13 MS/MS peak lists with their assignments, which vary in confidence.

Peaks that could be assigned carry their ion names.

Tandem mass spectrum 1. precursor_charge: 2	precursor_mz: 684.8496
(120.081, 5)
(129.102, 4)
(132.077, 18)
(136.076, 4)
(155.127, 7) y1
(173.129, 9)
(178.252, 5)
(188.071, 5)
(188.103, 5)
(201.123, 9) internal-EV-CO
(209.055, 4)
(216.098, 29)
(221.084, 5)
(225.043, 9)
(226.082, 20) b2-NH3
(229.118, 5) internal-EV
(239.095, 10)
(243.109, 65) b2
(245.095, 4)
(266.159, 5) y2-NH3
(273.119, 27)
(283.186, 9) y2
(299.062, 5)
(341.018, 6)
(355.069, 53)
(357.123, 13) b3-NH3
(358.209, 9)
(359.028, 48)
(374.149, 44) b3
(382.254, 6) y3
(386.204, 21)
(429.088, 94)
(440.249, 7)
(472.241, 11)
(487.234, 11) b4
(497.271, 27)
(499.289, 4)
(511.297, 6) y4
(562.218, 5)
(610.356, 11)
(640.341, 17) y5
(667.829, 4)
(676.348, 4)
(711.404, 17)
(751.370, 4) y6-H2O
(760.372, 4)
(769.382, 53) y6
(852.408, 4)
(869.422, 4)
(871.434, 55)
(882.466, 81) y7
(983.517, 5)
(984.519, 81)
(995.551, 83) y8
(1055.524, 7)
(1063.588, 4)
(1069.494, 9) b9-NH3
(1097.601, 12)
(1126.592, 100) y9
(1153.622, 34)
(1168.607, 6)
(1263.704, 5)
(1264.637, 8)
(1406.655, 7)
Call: NQMLIEEEVQK[+8.0142] 0.99
Intensity explained: 44%
Species: Homo sapiens

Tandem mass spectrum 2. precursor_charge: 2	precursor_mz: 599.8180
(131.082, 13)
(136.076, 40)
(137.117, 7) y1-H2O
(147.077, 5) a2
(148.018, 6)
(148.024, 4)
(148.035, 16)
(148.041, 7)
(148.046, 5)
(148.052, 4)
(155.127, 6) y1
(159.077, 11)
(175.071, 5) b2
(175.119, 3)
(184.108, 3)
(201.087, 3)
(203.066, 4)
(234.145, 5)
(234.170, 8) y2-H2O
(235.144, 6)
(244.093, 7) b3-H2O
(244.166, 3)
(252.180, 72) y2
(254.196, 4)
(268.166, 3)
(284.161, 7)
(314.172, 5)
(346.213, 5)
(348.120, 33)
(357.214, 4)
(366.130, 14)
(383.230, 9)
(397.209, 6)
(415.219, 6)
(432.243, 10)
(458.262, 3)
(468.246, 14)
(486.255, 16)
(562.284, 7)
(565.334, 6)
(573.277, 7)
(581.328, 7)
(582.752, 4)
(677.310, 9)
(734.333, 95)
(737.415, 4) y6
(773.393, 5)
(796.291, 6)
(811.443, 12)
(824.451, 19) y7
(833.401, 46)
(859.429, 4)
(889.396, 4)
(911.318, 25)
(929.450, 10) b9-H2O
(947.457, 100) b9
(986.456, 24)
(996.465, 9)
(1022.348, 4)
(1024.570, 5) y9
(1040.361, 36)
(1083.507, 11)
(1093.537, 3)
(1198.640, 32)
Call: SSSISSFK[+8.0142]DPK[+8.0142] 0.99
Intensity explained: 28%
Species: Homo sapiens

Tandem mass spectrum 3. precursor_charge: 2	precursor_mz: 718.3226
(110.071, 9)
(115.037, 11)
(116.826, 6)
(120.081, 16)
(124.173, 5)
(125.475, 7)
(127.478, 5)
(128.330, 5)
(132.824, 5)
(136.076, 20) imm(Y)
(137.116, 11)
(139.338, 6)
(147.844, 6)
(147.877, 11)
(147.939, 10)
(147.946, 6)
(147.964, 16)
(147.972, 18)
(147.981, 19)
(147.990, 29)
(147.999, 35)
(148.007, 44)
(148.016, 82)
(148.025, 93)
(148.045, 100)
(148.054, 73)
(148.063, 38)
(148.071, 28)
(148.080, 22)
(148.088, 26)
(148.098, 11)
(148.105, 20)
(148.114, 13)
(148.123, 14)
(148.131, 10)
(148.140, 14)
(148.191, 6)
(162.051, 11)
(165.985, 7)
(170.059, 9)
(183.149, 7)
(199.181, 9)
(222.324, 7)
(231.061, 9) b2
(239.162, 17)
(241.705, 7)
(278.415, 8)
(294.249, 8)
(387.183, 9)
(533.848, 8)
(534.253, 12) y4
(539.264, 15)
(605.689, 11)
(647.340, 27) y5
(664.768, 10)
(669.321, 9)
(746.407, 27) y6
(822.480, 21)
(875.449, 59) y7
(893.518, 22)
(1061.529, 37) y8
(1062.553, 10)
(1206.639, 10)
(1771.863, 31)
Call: DDGSWEVIEGYR[+10.0083] 0.90
Intensity explained: 15%

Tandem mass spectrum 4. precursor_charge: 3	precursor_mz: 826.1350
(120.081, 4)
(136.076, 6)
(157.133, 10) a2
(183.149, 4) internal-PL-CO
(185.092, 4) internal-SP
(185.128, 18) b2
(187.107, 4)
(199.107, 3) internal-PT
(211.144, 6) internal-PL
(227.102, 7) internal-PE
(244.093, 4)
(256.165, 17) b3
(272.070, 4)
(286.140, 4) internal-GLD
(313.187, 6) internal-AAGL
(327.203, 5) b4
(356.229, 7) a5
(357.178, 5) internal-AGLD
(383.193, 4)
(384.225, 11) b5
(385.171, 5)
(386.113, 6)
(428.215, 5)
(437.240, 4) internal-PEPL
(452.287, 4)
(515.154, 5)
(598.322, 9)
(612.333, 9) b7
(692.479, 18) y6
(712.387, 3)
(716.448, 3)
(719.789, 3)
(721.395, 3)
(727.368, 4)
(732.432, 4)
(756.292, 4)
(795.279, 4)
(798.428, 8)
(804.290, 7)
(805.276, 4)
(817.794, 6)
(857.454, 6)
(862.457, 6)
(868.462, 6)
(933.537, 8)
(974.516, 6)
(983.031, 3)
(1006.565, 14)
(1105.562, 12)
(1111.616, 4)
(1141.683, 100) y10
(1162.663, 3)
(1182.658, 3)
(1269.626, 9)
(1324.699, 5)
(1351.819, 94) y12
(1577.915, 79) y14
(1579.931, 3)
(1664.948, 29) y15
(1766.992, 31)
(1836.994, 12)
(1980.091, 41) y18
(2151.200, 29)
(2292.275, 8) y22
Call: IAAAGLDVTSPEPLPTNHPLLTLK[+8.0142] 0.90
Intensity explained: 64%
Species: Homo sapiens

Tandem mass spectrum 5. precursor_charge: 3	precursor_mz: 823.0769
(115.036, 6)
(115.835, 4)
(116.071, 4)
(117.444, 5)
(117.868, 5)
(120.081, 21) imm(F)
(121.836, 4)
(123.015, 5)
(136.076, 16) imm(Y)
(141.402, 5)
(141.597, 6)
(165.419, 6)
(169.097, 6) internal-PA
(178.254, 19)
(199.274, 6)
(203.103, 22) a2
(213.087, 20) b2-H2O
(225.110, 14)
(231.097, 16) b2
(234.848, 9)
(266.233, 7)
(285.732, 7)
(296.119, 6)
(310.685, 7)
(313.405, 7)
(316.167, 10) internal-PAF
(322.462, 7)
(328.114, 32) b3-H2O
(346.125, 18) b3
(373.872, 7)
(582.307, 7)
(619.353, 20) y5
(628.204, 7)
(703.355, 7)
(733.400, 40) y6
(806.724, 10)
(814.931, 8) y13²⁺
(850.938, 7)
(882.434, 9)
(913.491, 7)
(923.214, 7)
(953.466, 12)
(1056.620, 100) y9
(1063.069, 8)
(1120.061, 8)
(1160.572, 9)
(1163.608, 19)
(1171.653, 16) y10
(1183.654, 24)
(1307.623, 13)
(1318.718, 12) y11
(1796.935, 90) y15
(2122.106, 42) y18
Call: TEDPDLPAFYFDPLINPISHR[+10.0083] 0.90
Intensity explained: 62%
Species: Homo sapiens

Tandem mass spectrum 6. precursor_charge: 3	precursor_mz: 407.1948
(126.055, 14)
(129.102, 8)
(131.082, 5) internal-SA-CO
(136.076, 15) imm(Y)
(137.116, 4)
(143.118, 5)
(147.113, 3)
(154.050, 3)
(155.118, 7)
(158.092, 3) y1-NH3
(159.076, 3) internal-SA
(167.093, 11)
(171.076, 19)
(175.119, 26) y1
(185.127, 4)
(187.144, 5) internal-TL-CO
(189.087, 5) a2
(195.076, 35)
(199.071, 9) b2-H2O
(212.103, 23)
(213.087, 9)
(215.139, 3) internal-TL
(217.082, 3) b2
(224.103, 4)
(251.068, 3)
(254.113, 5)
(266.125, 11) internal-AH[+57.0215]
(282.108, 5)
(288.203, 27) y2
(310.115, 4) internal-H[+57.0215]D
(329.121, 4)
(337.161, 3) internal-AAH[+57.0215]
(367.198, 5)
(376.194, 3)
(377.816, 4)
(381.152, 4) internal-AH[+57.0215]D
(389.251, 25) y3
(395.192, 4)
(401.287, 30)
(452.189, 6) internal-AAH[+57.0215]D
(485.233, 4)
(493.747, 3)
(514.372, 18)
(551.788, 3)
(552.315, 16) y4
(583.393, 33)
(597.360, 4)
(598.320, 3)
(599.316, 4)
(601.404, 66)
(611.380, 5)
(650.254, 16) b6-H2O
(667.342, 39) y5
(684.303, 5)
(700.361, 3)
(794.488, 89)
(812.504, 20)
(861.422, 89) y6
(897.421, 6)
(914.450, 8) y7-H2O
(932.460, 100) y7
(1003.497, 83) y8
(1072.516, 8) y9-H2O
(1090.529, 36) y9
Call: ESAAH[+57.0215]DYTLR 0.75; alternatively something unlisted 0.25

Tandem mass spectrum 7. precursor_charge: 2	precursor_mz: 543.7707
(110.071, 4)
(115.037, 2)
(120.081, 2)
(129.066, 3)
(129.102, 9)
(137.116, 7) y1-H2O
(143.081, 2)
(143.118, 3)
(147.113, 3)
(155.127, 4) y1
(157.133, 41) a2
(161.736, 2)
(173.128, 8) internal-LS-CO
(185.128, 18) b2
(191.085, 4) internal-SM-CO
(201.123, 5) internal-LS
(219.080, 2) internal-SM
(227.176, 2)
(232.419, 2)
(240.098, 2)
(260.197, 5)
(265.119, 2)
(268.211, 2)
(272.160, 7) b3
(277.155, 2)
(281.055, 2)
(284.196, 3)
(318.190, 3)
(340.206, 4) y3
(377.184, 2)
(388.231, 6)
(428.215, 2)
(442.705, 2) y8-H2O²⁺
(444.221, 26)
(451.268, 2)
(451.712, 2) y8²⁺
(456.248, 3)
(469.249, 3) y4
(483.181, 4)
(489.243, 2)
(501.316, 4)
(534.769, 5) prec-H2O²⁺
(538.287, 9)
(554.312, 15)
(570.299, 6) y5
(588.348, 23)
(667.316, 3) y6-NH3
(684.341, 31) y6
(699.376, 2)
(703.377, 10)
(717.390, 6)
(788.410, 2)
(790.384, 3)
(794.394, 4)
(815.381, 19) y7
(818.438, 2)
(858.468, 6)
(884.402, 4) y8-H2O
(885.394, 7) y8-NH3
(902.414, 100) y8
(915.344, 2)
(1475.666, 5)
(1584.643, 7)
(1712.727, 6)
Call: ALSMNTENAK[+8.0142] 0.99
Intensity explained: 57%

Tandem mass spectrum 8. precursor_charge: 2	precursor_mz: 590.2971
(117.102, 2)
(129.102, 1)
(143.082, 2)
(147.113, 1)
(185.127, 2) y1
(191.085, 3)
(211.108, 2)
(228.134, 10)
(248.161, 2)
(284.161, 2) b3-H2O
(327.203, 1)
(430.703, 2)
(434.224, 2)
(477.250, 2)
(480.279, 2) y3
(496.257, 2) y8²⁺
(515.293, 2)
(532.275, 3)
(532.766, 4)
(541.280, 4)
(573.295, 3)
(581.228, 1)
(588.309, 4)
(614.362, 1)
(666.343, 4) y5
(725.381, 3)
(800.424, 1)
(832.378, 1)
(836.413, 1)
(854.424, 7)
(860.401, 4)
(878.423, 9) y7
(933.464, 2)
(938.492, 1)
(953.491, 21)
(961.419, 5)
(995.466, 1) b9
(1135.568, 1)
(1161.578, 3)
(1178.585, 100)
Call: STLPDADR[+10.0083]ER[+10.0083] 0.70; alternatively something unlisted 0.30

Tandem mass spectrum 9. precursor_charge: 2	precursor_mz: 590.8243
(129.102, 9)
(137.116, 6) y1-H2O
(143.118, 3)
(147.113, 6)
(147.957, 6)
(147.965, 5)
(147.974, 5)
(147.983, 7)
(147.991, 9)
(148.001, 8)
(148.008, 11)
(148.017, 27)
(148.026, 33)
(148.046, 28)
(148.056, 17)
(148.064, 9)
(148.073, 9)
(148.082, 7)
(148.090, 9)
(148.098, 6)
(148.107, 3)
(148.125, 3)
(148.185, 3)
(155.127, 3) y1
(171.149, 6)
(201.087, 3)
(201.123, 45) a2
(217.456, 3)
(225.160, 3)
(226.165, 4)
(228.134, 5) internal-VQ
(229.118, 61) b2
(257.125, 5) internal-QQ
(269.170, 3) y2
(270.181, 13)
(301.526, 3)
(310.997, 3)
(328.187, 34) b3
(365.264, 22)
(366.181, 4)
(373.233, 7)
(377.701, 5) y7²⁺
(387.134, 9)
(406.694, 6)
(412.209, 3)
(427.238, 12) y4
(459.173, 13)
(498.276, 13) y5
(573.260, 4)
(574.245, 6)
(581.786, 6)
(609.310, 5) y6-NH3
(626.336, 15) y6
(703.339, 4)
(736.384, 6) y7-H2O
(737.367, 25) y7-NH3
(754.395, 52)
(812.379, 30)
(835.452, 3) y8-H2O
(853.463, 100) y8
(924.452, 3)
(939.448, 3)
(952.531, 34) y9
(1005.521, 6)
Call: DLVVQQAGTNK[+8.0142] 0.99
Intensity explained: 47%
Species: Homo sapiens

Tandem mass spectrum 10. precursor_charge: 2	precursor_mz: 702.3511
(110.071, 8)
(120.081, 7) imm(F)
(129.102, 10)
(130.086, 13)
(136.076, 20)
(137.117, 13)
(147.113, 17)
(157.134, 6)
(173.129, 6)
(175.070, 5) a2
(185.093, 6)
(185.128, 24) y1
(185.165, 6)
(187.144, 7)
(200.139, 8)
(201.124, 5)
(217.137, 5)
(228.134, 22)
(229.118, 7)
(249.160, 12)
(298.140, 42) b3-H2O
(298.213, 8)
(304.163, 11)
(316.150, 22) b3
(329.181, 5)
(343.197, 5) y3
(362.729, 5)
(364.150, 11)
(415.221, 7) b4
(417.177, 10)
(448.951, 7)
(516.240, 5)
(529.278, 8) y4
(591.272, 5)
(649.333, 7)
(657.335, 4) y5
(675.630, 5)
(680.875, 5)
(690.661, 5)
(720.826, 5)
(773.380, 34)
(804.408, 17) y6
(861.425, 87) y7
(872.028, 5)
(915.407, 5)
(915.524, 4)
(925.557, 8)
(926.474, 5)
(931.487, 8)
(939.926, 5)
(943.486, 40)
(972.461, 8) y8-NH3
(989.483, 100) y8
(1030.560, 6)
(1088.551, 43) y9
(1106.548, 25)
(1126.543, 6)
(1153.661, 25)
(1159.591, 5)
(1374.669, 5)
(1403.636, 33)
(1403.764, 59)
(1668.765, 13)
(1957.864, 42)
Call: DSIVQGFQWGTR[+10.0083] 0.99
Intensity explained: 39%
Species: Homo sapiens

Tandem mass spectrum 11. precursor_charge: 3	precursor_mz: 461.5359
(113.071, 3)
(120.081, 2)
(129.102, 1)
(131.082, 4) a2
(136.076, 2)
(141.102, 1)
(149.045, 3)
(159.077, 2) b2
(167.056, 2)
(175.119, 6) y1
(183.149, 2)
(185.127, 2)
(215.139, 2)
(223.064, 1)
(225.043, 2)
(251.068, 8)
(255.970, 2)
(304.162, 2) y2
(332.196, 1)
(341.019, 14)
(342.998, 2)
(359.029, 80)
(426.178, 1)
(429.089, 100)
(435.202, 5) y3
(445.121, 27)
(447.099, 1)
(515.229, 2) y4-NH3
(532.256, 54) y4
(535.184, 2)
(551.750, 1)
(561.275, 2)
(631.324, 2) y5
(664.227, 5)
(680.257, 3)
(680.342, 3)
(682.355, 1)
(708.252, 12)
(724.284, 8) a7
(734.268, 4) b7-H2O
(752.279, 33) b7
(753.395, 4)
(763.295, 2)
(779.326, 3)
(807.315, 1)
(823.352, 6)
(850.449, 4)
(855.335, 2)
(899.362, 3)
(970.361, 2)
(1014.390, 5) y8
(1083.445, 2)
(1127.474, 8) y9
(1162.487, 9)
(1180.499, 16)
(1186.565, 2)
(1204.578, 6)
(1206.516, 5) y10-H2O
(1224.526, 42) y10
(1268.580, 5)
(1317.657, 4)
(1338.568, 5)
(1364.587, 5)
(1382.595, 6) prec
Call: GTPLDTEVPMER with a calcium ion in place of two protons (+37.947 Da) (unlocalised) 0.90
Species: Homo sapiens

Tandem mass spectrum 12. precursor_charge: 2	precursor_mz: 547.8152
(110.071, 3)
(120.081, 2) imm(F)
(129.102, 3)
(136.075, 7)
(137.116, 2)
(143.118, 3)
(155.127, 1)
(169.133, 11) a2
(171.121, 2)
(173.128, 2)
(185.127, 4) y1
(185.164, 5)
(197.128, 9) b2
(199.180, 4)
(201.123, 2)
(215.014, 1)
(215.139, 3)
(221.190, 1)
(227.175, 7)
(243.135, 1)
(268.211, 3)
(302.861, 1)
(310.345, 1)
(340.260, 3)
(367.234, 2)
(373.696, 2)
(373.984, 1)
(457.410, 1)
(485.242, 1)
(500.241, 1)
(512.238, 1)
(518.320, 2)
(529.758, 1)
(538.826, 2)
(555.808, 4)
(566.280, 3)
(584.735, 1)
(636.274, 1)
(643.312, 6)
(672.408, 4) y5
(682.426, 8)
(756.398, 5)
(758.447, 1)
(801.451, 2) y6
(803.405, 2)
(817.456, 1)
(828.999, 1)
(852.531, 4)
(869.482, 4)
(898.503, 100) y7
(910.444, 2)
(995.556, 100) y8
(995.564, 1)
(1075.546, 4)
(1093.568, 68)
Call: VPPEFLVQR[+10.0083] 0.95
Intensity explained: 55%
Species: Homo sapiens

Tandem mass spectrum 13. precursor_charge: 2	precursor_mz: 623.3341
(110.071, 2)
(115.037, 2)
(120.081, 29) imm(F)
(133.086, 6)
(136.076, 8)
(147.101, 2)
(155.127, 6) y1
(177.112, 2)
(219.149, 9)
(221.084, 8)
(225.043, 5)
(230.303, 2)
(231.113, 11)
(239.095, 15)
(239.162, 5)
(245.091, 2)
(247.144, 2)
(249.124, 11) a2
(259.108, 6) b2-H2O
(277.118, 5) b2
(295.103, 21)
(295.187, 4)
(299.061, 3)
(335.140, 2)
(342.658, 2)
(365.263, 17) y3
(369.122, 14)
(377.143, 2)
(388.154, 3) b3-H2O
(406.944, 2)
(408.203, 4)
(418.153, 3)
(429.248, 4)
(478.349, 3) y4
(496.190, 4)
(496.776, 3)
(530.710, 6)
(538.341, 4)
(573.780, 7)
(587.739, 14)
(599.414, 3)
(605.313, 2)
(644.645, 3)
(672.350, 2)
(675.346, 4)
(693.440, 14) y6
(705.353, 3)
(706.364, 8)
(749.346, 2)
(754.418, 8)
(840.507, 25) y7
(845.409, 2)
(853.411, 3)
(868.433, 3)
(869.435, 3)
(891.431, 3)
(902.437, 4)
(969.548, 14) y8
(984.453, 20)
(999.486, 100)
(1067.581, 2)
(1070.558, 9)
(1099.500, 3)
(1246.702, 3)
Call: EFEFSQLPLK[+8.0142] 0.99
Intensity explained: 27%
Species: Homo sapiens

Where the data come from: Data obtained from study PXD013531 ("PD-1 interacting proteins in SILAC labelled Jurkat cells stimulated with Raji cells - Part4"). The sample analysed here came from Homo sapiens. Digestion: trypsin. MS/MS acquired on Orbitrap Fusion Lumos. The peak lists were processed by MaxQuant, which moves fragments of known charge to their 1+ m/z.